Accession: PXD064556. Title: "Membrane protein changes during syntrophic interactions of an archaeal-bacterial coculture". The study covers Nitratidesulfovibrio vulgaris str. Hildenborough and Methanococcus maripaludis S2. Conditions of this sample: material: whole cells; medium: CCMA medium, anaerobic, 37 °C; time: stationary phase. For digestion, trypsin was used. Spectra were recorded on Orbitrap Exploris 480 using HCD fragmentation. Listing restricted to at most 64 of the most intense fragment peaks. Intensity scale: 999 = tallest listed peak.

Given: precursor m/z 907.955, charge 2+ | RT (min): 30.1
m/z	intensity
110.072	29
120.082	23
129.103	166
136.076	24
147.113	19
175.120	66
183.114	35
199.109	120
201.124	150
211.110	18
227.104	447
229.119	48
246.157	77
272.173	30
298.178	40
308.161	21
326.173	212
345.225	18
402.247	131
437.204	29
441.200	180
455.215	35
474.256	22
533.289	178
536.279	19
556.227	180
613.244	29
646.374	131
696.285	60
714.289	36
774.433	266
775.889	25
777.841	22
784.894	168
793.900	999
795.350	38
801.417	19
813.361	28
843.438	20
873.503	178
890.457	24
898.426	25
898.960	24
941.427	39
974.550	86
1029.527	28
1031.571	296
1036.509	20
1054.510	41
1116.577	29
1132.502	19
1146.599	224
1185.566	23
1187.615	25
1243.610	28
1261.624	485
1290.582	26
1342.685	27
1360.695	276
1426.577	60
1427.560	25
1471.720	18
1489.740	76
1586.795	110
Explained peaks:
ion	m/z
y1 +R	175.120
y2 +A	246.157
y3 +V	345.225
y4 +G	402.247
y5 +M	533.289
y6 +I	646.374
y7 +Q	774.433
y8 +V	873.503
y9 +T	974.550
y10 +G	1031.571
y11 +D	1146.599
y12 +D	1261.624
y13 +V	1360.695
y14 +E	1489.740
y15 +P	1586.795
y15++	793.900
y16++ +V	843.438
b2 +EV	229.119
b3 +P	326.173
b4 +E	455.215
y12-H2O	1243.610
y13-H2O	1342.685
y14-H2O	1471.720
y15-H2O++	784.894
b2-H2O	211.110
b3-H2O	308.161
b4-H2O	437.204
b5-H2O	536.279
a2	201.124
a3	298.178
int PE-CO	199.109
int PE	227.104
int PEVD	441.200
int PEVDD	556.227
Interpretation: EVPEVDDGTVQIMGVAR 0.99
PTMs: none; Molecular formula: C76H127N21O28S; Theoretical neutral mass: 1813.8880 Da; Cleavages seen: 16 of 16; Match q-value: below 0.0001; Protein match: Transcription termination/antitermination protein NusA (nusA, Q72EQ9); Protein positions: 215-231